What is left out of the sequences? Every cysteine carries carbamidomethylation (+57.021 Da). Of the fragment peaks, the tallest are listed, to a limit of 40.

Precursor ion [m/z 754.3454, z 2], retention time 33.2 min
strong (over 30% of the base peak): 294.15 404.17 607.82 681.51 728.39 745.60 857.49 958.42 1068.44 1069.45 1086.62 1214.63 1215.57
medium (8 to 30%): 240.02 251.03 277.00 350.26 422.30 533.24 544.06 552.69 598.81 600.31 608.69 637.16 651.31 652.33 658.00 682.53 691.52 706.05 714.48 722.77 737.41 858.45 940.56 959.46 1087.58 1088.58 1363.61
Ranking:
1. IHVSYQETQQM(ox)Q (99%)
Mods: oxidation on M11
Monoisotopic mass: 1506.6773 Da
Bonds covered: 8 of 11
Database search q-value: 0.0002
Source protein: Kinectin (KTN1, Q86UP2)
Position in protein: 394-405
Precursor neutral mass: 1506.676 Da
Interpreted peaks: y2 294.15 | y3 422.30 | y5 651.31 | b3 350.26 | b5 600.31 | b6 728.39 | b7 857.49 | b8 958.42 | b9 1086.62 | b9++ 544.06 | b10 1214.63 | b10++ 607.82 | b11++ 681.51 | y3-H2O 404.17 | y4-NH3 533.24 | b8-H2O 940.56 | parent-H2O++ 745.60 | b7 isotope 858.45 | b9 isotope 1087.58 | b10 isotope 1215.57

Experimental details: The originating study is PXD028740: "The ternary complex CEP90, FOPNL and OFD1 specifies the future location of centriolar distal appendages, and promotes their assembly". Organism(s): Homo sapiens. Conditions of this sample: strain: HEK293 Flp-In T-REx; material: centrosome-nucleus complexes; extract: streptavidin pull-down (BioID). Peptides were produced with trypsin as the protease. Instrument: Orbitrap Fusion; fragmentation: CID. Fragments were measured at unit resolution, so match them within 0.5 m/z.